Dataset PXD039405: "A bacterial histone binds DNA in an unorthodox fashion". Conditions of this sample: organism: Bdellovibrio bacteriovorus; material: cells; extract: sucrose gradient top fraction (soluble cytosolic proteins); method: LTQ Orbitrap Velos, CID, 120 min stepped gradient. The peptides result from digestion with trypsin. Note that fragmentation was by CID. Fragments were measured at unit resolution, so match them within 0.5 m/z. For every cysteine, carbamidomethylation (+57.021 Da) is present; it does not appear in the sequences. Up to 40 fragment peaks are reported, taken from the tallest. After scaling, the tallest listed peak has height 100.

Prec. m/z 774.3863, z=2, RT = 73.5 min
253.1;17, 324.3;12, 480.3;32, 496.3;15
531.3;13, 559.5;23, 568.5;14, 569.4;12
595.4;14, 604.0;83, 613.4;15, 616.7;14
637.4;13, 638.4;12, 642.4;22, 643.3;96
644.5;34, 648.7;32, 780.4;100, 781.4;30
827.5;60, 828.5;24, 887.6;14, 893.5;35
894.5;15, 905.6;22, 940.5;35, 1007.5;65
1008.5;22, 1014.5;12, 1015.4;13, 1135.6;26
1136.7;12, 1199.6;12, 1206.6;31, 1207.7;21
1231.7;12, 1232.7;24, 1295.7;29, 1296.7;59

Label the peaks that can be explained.
780.4: y6
643.3: y5
604.0: y10^2
1007.5: y8
893.5: y7
644.5: y5+i
480.3: y4
1206.6: y10
781.4: y6+i
1135.6: y9
559.5: y9-18^2
1008.5: y8+i
905.6: b8
1207.7: y10+i
894.5: y7+i
568.5: y9^2
887.6: b8-18
637.4: b6-18
1136.7: y9+i
1199.6: b10
324.3: b3-18

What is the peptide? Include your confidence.
ELVAQNIHYMSSR
Probability correct: 99%
Not ruled out: -

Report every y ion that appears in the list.
y4, y5, y6, y7, y8, y9 and y10.

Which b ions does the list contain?
b8 and b10.